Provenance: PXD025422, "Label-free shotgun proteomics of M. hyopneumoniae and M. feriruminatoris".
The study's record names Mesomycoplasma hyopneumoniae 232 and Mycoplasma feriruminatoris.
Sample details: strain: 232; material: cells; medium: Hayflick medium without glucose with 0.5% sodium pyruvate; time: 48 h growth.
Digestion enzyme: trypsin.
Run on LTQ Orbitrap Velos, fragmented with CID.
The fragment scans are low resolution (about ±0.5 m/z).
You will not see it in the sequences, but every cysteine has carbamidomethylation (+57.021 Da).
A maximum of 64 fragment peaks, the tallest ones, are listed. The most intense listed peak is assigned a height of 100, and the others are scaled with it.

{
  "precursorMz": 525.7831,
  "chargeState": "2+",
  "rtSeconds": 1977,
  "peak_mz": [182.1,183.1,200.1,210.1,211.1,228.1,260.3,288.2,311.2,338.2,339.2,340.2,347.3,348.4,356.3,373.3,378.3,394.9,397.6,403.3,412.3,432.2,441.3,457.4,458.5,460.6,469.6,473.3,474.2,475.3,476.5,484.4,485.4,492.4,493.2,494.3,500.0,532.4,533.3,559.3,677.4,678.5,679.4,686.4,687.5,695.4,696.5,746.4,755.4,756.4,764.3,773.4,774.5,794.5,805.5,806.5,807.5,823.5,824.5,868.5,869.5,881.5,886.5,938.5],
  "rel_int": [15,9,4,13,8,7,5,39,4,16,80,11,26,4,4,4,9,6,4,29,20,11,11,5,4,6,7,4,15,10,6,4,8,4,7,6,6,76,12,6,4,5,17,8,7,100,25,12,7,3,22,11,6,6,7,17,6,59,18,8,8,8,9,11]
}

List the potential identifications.
QVQYGQSIK
Confidence: firm, 99%
Not ruled out: -

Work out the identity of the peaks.
y2 at 260.3, y3 at 347.3, y4 at 475.3, y5 at 532.4, y6 at 695.4, y7 at 823.5, y7++ at 412.3, b2 at 228.1, b3 at 356.3, y4-H2O at 457.4, y6-H2O at 677.4, y6-NH3 at 678.5, y7-H2O at 805.5, y7-NH3 at 806.5, b2-H2O at 210.1, b3-H2O at 338.2, b3-NH3 at 339.2, b5-NH3 at 559.3, b6-H2O at 686.4, b7-H2O at 773.4, b8-H2O at 886.5, a2 at 200.1, y5 13C at 533.3, y6 13C at 696.5, y7-NH3 13C at 807.5, y7 13C at 824.5

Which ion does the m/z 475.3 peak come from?
For m/z 475.3, the assignment is y4: the last 4 residues (QSIK), charge 1+.

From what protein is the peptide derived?
ZIP Zinc transporter (mhp289, Q601B3, Mesomycoplasma hyopneumoniae), residues 141 to 149.

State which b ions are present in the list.
b2 and b3.

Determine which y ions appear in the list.
y2, y3, y4, y5, y6 and y7.